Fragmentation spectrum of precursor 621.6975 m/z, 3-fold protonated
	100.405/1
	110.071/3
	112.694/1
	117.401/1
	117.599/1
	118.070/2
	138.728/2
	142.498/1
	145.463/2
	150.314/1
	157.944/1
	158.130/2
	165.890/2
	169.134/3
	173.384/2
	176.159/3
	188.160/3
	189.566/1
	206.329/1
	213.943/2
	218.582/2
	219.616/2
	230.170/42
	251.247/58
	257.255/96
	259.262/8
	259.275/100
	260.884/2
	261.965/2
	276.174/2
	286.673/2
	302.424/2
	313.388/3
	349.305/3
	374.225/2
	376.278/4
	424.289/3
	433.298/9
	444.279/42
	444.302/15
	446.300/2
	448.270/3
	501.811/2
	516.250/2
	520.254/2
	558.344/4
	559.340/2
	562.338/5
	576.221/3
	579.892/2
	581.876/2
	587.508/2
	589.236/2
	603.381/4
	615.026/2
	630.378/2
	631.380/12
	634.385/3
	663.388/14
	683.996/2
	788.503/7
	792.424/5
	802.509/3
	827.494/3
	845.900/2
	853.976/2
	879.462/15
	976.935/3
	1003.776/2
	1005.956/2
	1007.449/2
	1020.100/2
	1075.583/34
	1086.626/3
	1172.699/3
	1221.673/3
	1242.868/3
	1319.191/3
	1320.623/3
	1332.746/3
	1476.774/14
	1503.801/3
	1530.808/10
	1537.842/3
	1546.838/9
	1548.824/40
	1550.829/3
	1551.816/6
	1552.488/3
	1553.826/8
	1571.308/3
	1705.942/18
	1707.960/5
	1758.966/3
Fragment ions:
376.278: y1
433.298: y2
562.338: y3
663.388: y4
792.424: y5
879.462: y6
1075.583: y8
374.225: b2
788.503: b4
230.170: tag ion
Match: (+229.16)-GSGK(+229.16)PVSETEGK(+229.16)
Estimated confidence: 0.90
Mass error: -0.6 ppm
Bond coverage: 8 of 11
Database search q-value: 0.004
Taxon: Mytilus galloprovincialis
Stretches of unproven order: G1-S2, G3-K4, P5-V6

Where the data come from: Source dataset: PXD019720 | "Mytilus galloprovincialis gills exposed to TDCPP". Derived from Mytilus galloprovincialis. Experimental condition: run type: fraction series; material: gills; mixed conditions: control, solvent control (acetone) and TDCPP 10 µg/L at 7 and 28 days; extract: high pH reversed-phase peptide fraction; fraction: fraction 4. Proteins were subjected to digestion with trypsin. Instrument | LTQ Orbitrap Elite.